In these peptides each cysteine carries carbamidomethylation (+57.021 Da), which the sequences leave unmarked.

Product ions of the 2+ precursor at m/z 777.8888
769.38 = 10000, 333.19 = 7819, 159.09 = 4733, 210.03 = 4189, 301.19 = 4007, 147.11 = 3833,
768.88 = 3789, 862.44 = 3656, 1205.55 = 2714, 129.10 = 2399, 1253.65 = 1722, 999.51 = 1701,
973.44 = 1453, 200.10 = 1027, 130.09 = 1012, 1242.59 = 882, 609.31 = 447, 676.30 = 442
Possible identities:
1. QALNEHGPVFEWK (99%)
Mods: none
Mass error: +0.2 ppm
Matched intensity: 80%
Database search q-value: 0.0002
Residues whose order the peaks leave open: Q1-A2, N4-E5, G7-V9, F10-E11
Assigned peaks: {"y1 +K": 147.11, "y2 +W": 333.19, "y4 +FE": 609.31, "y7 +GPV": 862.44, "y8 +H": 999.51, "y10 +NE": 1242.59, "b2 +QA": 200.10, "y1-18": 129.10, "y1-17": 130.09, "b6-17": 676.30, "b11-17": 1205.55, "parent-18^2": 768.88, "parent-17^2": 769.38, "W immonium": 159.09}

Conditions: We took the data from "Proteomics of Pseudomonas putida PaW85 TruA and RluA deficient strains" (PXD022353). Species of origin: Pseudomonas putida KT2440. Conditions of this sample: strain: PaW85 (KT2440 isogenic); material: whole cells; genotype: wild type; medium: M9 glucose + casamino acids; time: mid-log phase. Proteins were subjected to digestion with trypsin. These spectra were measured on LTQ Orbitrap XL.